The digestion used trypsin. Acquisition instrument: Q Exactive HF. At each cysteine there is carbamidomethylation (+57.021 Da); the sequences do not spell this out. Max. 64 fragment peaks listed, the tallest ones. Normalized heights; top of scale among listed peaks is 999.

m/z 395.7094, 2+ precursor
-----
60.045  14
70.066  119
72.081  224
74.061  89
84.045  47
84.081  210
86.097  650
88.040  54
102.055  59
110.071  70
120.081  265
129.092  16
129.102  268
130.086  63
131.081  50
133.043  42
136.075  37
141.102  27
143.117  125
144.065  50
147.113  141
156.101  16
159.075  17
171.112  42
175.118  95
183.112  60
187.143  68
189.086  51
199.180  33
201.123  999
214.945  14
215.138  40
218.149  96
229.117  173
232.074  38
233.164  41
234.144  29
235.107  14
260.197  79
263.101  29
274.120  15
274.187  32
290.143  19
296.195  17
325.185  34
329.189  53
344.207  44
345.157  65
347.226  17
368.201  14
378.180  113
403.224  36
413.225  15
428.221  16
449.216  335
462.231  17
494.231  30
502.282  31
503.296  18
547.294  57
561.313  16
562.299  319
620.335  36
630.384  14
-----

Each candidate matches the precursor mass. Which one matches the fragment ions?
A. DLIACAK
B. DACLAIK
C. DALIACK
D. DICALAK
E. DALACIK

It is A, DLIACAK. Ion types: b and y; matched: 6 for A, 2 for B, 2 for C, 4 for D and 2 for E.

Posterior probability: 99%
Peak assignments: 84.081 imm. K-NH3 | 86.097 imm. L/I | 88.040 a1+ | 129.102 y1-H2O+ | 130.086 y1-NH3+ | 133.043 imm. C(cam) | 147.113 y1+ | 201.123 a2+ | 218.149 y2+ | 229.117 b2+ | 232.074 internal-AC | 345.157 internal-IAC | 378.180 y3+ | 449.216 y4+ | 562.299 y5+